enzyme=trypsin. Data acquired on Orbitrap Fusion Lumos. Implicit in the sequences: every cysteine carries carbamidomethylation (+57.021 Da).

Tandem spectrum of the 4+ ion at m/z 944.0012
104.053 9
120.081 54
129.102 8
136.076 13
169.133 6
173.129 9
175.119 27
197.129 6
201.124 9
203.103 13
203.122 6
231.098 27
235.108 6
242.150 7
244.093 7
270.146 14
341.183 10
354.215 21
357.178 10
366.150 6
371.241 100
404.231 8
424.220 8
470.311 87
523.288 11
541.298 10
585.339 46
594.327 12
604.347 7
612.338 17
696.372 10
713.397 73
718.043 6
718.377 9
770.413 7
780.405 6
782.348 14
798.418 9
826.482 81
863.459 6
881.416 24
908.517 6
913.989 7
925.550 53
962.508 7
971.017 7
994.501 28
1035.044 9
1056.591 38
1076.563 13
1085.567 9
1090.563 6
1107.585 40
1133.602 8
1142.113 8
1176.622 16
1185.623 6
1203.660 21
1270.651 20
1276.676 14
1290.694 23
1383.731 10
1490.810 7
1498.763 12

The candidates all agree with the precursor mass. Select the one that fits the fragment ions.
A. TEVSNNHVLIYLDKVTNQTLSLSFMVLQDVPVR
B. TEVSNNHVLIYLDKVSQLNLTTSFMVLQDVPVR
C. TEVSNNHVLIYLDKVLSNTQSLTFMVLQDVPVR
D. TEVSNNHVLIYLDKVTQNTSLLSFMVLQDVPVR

Option A. Count of matched b and y ions: 26 for A, 21 for B, 18 for C and 23 for D.

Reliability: very strong
Matched peaks: 104.053 is Imm-M | 120.081 is Imm-F | 136.076 is Imm-Y | 169.133 is internal VP-CO | 173.129 is internal VT-CO | 175.119 is y1 | 197.129 is internal VP | 201.124 is internal VT | 203.103 is a2 | 231.098 is b2 | 235.108 is internal SF | 242.150 is internal LQ | 244.093 is internal QD | 354.215 is y3-NH3 | 357.178 is internal LQD | 366.150 is internal SFM | 371.241 is y3 | 470.311 is y4 | 585.339 is y5 | 696.372 is y6-NH3 | 713.397 is y6 | 782.348 is b7 | 826.482 is y7 | 863.459 is b15^2 | 881.416 is b8 | 908.517 is y8-NH3 | 913.989 is b16^2 | 925.550 is y8 | 971.017 is b17^2 | 994.501 is b9 | 1035.044 is b18^2 | 1056.591 is y9 | 1076.563 is b19-H2O^2 | 1085.567 is b19^2 | 1090.563 is b10-NH3 | 1107.585 is b10 | 1133.602 is b20-NH3^2 | 1142.113 is b20^2 | 1176.622 is b21-H2O^2 | 1185.623 is b21^2 | 1203.660 is y10 | 1270.651 is b11 | 1276.676 is b23-H2O^2 | 1290.694 is y11 | 1383.731 is b12 | 1490.810 is y13 | 1498.763 is b13